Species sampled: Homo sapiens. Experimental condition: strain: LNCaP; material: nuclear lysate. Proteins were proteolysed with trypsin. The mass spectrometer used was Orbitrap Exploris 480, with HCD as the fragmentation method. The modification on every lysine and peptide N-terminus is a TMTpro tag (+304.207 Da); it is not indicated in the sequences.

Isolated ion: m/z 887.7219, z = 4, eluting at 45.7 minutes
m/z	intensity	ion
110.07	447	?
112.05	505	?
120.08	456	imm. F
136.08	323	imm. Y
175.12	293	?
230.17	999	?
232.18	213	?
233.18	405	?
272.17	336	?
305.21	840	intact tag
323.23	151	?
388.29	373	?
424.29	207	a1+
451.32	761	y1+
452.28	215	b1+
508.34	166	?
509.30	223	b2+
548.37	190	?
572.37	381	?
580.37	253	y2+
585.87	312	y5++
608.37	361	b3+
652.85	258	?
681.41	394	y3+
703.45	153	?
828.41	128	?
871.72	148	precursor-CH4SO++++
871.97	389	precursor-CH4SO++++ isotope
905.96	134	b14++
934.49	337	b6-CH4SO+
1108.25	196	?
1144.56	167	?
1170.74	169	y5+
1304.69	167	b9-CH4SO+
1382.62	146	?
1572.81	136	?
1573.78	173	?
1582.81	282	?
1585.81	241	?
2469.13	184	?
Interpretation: FGVQM[+15.9949]DRVDQSAVGFEYQGKTEK
Reliability: 90%
Mods: oxidation on M5
Formula: C138[13C]21H250N34[15N]6O48S
Theoretical neutral mass: 3546.8599 Da
Intensity explained: 47%
Cleavages seen: 8 of 22
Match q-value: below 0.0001
Protein: Src substrate cortactin (CTTN, Q14247)
Location: 125-147
Taxon: Homo sapiens
Neutral mass: 3546.858 Da
Residues whose order the peaks leave open: Q4-G14, F15-Q18, G19-K20